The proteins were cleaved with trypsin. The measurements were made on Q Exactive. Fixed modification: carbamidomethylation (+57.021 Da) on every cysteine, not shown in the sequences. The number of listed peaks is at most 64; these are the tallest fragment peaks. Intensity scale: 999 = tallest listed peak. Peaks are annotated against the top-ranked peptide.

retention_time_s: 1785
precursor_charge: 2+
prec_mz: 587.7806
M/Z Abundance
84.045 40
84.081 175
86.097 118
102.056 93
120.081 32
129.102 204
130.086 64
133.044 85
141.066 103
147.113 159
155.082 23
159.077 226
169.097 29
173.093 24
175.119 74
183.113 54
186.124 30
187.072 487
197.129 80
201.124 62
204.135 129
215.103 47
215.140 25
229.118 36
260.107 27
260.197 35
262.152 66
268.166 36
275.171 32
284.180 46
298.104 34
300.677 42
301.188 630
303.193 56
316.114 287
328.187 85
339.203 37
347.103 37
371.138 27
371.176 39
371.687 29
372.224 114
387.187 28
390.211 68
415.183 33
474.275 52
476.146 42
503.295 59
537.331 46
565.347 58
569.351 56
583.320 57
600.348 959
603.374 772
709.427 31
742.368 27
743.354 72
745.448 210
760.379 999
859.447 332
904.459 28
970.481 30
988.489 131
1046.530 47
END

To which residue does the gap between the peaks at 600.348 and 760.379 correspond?
The residue matching the gap of 160.031 is cysteine (C) with carbamidomethylation, residue mass 160.031.

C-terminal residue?
Arginine, symbol R.

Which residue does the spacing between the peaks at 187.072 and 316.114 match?
The spacing of 129.042 matches glutamate (E), whose residue mass is 129.043.

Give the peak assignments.
- 175.119: y1
- 262.152: y2
- 390.211: y3
- 503.295: y4
- 600.348: y5
- 300.677: y5^2+
- 760.379: y6
- 859.447: y7
- 988.489: y8
- 187.072: b2
- 316.114: b3
- 415.183: b4
- 583.320: y5-NH3
- 742.368: y6-H2O
- 743.354: y6-NH3
- 371.687: y6-H2O^2+
- 970.481: y8-H2O
- 298.104: b3-H2O
- 159.077: a2
- 387.187: a4
- 201.124: internal EV-CO
- 229.118: internal EV
- 260.107: internal VC
- 339.203: internal PLQ
- 371.176: internal CPL
- 84.045: imm. E-H2O
- 86.097: imm. L/I
- 102.056: imm. E
- 133.044: imm. C(cam)

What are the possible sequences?
GEEVCPLQSR [99%]